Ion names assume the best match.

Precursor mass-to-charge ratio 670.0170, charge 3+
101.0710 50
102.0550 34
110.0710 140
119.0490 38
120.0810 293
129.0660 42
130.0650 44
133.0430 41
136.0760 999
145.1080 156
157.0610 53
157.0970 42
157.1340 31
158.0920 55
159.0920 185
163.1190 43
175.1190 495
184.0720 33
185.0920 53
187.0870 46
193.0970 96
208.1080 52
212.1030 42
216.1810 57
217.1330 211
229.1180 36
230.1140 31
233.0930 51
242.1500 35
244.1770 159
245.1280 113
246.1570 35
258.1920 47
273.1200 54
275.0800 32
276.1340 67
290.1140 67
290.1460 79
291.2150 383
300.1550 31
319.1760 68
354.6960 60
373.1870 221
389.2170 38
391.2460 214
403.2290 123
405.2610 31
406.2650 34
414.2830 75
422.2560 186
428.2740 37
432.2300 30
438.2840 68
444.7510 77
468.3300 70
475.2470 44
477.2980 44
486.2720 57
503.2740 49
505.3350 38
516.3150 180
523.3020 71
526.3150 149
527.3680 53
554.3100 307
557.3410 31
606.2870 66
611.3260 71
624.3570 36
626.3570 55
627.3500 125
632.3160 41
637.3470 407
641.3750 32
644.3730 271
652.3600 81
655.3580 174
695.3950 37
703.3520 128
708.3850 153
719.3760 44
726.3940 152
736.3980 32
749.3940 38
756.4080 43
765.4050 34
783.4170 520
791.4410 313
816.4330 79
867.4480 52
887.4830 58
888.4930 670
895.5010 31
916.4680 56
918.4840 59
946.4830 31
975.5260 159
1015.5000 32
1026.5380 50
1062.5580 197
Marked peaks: y1 175.1190; y2 290.1460; y3 403.2290; y4 516.3150; y5 644.3730; y6 791.4410; y7 888.4930; y7 2+ 444.7510; y8 975.5260; y9 1062.5580; b1 244.1770; b2 391.2460; b3 554.3100; b4 655.3580; b5 726.3940; b6 783.4170; b7 946.4830; y1-NH3 158.0920; y2-NH3 273.1200; y5-H2O 626.3570; y5-NH3 627.3500; b4-H2O 637.3470; b5-H2O 708.3850; b6-H2O 765.4050; b8-H2O 1015.5000; a1 216.1810; a3 526.3150; a7 918.4840; internal AG 129.0660; internal SP-CO 157.0970; internal SP 185.0920; internal TAG-H2O 212.1030; internal PF-CO 217.1330; internal LD 229.1180; internal TAG 230.1140; internal QL 242.1500; internal PF 245.1280; internal FQ 276.1340; internal PFQ 373.1870; internal FQL 389.2170; internal PFQL 486.2720; imm(Q) 101.0710; imm(F) 120.0810; imm(Y) 136.0760; tag ion 145.1080
Hits:
  (itraq4)-VFYTAGYSSPFQLLDR 99%
Modifications: an iTRAQ 4-plex tag on the N-terminus | Precursor mass error: +3.4 ppm | Explained intensity: 69% | Backbone bonds with an ion: 15 of 15 | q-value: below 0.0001 | Protein: Heme-binding protein 2 (Hebp2, Q9WU63) | Protein positions: 173-188 | Observed mass: 2007.029 Da | Order not fixed by the main ion series: none

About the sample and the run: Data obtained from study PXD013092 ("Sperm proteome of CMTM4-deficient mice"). This sample is of Mus musculus origin. The enzyme used for digestion was trypsin. These spectra were measured on Q Exactive.